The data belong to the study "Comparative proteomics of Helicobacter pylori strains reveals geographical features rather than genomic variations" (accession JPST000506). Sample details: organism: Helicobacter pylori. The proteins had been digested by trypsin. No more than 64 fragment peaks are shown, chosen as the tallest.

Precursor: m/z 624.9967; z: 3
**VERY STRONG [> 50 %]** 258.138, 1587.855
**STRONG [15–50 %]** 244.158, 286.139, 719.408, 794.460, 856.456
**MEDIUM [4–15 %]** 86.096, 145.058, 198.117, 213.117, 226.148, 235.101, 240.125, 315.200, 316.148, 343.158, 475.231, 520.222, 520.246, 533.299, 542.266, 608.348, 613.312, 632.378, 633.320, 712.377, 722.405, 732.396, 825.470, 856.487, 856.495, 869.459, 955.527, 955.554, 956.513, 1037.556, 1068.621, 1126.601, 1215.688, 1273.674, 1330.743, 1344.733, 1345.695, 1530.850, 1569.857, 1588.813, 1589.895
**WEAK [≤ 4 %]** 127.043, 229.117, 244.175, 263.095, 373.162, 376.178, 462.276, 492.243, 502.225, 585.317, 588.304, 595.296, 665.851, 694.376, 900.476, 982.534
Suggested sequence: (+57.02)-DLGSLDFIVHSVAFAPK
Match confidence: 50%
Alternatives: D(+57.02)LGSLDFIVHSVAFAPK - 15%
Neutral mass: 1871.968 Da
Explained peaks (first sequence): 86.096 is imm. L/I; 145.058 is a1+; 286.139 is b2+; 315.200 is y3+; 316.148 is int. SLD; 343.158 is b3+; 462.276 is y4+; 533.299 is y5+; 608.348 is y11++; 632.378 is y6+; 665.851 is y12++; 719.408 is y7+; 722.405 is y13++; 856.456 is y8+; 955.527 is y9+; 1068.621 is y10+; 1215.688 is y11+; 1530.850 is y14+; 1569.857 is y15-H2O+; 1587.855 is y15+